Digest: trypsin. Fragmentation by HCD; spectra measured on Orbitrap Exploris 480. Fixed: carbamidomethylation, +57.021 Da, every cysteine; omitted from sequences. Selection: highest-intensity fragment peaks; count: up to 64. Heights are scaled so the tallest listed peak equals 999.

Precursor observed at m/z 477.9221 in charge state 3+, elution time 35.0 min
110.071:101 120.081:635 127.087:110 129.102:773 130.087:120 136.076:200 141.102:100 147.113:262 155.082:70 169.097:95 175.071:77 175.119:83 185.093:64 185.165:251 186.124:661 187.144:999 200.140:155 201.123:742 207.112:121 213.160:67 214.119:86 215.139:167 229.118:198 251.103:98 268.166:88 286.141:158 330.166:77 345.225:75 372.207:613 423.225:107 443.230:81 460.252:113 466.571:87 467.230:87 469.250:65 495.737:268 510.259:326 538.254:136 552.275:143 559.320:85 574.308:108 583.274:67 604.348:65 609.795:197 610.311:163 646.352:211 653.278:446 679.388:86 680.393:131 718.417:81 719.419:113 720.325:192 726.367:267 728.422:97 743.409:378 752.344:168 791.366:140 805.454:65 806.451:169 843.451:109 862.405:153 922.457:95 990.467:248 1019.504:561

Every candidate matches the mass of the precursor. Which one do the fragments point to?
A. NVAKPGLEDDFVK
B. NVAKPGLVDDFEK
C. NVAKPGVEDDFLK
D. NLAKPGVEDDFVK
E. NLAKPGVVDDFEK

Answer: B
A count of matched b and y ions gives 7 for A, 10 for B, 6 for C, 2 for D and 5 for E.

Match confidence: 99%
Peak assignments:
ion	m/z
y1	147.11
y3	423.23
y4	538.25
y5	653.28
y6	752.34
y8	922.46
y9	1019.50
y9(2+)	510.26
y10(2+)	574.31
b2	214.12
y1-H2O	129.10
y1-NH3	130.09
a2	186.12
internal PGL	268.17
imm F	120.08